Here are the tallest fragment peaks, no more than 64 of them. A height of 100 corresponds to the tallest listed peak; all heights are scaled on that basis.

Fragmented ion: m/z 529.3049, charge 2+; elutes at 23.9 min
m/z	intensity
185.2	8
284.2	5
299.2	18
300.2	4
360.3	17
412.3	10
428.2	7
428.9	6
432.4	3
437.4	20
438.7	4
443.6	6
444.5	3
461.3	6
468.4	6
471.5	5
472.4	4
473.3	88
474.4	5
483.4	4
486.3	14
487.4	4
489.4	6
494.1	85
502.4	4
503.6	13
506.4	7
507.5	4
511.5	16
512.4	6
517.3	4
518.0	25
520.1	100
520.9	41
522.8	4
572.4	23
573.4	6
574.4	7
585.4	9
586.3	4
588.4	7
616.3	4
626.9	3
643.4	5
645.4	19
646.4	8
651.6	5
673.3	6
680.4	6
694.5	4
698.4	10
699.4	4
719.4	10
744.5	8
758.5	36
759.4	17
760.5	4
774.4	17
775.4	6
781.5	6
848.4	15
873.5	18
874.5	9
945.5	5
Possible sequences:
1) ALETAVLNAR (confident)
Calculated monoisotopic mass: 1056.5928 Da; Share of listed intensity explained: 53%; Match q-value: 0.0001; From protein: Phenazine biosynthesis protein PhzF (B2M23_09490, A0AAC9QU53); Taxon: Eubacterium limosum; Neutral mass: 1056.595 Da; Stretches of unproven order: N8-R10
Marked peaks:
185.2	8	b2
284.2	5	?
299.2	18	?
300.2	4	?
360.3	17	y3
412.3	10	?
428.2	7	?
428.9	6	?
432.4	3	?
437.4	20	y8^2+
438.7	4	?
443.6	6	?
444.5	3	?
461.3	6	?
468.4	6	b5-H2O
471.5	5	?
472.4	4	?
473.3	88	y4
474.4	5	y4 M+1
483.4	4	?
486.3	14	b5
487.4	4	b5 M+1
489.4	6	?
494.1	85	y9^2+
502.4	4	?
503.6	13	?
506.4	7	?
507.5	4	?
511.5	16	?
512.4	6	?
517.3	4	?
518.0	25	?
520.1	100	precursor-H2O^2+
520.9	41	?
522.8	4	?
572.4	23	y5
573.4	6	y5 M+1
574.4	7	?
585.4	9	b6
586.3	4	b6 M+1
588.4	7	?
616.3	4	?
626.9	3	?
643.4	5	y6
645.4	19	?
646.4	8	?
651.6	5	?
673.3	6	?
680.4	6	b7-H2O
694.5	4	?
698.4	10	b7
699.4	4	b7 M+1
719.4	10	?
744.5	8	y7
758.5	36	?
759.4	17	?
760.5	4	?
774.4	17	?
775.4	6	?
781.5	6	?
848.4	15	?
873.5	18	y8
874.5	9	y8 M+1
945.5	5	?

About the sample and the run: The sample was taken from Eubacterium limosum. Sample details: strain: ATCC 8486; material: cells; medium: defined medium with 50 mM proline betaine; treatment: growth substrate proline betaine. Digested with trypsin. Measured on Orbitrap Fusion. The fragment scans are low resolution (about ±0.5 m/z).